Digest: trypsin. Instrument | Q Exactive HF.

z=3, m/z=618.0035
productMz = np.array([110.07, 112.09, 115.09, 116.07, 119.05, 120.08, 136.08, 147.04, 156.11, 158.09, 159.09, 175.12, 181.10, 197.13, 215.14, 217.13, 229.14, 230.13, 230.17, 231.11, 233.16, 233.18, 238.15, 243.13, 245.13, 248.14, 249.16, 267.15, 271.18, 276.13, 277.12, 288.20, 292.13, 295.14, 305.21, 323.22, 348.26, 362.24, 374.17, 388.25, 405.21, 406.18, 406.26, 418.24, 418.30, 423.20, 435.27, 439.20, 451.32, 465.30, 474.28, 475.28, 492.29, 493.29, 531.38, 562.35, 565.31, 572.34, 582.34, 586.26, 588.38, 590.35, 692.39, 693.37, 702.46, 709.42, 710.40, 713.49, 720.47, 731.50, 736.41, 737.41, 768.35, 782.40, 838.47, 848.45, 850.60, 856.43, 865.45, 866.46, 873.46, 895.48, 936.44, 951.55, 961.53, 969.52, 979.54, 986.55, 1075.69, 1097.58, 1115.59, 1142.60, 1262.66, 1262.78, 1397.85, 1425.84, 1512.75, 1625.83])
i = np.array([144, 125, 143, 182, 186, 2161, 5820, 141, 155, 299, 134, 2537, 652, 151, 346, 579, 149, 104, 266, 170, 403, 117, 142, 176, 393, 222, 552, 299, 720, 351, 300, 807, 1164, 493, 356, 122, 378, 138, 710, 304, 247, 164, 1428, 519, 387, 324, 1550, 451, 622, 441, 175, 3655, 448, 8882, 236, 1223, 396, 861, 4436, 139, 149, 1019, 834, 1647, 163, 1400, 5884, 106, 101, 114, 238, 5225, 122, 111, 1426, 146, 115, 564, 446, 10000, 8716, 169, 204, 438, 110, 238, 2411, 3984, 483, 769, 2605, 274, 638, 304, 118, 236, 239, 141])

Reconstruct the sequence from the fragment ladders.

A neutral mass of 1850.989 Da follows from the precursor at m/z 618.0035 with charge 3+.

y ions, from the C-terminus, starting at water plus a proton (19.018):
y1 175.12: +156.10 = R
y2 288.20: +113.08 = L/I
y3 435.27: +147.07 = F
y4 582.34: +147.07 = F
y5 710.40: +128.06 = Q
y6 873.46: +163.06 = Y
y7 986.55: +113.09 = L/I
y8 1115.59: +129.04 = E
y9 1262.66: +147.07 = F
Remainder from the last y ion to MH+: 589.34 = a gap consistent with E + R, or V + W, after taking off the terminal +304.21

The b-ion series, read from the N-terminus, with a start of 1.007 (one proton):
b1 406.26: +405.25 = T with the terminal +304.21
b2 493.29: +87.03 = S
b3 590.35: +97.06 = P
b4 737.41: +147.06 = F
b5 866.46: +129.05 = E
b6 979.54: +113.08 = L/I
b7 1142.60: +163.06 = Y

The matched peptide reads (+304.21)-TSPFELYQFFIR and has a calculated mass of 1850.989 Da. Telling L from I takes more than these masses.

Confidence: very strong, 99%
Assigned peaks: 112.09 immonium R-NH3; 120.08 immonium F; 136.08 immonium Y; 158.09 y1-NH3; 175.12 y1; 215.14 internal EL-CO; 217.13 internal PF-CO; 243.13 internal EL; 245.13 internal PF; 248.14 internal QF-CO; 267.15 internal FF-CO; 271.18 y2-NH3; 276.13 internal QF; 277.12 internal FE; 288.20 y2; 292.13 internal YQ; 295.14 internal FF; 305.21 cleaved tag; 374.17 internal PFE; 405.21 internal LYQ; 406.26 b1; 418.24 y3-NH3; 423.20 internal QFF; 435.27 y3; 439.20 internal YQF; 465.30 a2; 475.28 b2-H2O; 493.29 b2; 562.35 a3; 565.31 y4-NH3; 572.34 b3-H2O; 582.34 y4; 586.26 internal YQFF; 590.35 b3; 693.37 y5-NH3; 709.42 a4; 710.40 y5; 737.41 b4; 838.47 a5; 848.45 b5-H2O; 856.43 y6-NH3; 866.46 b5; 873.46 y6; 951.55 a6; 961.53 b6-H2O; 969.52 y7-NH3; 979.54 b6; 986.55 y7; 1097.58 y8-H2O; 1115.59 y8; 1142.60 b7; 1262.66 y9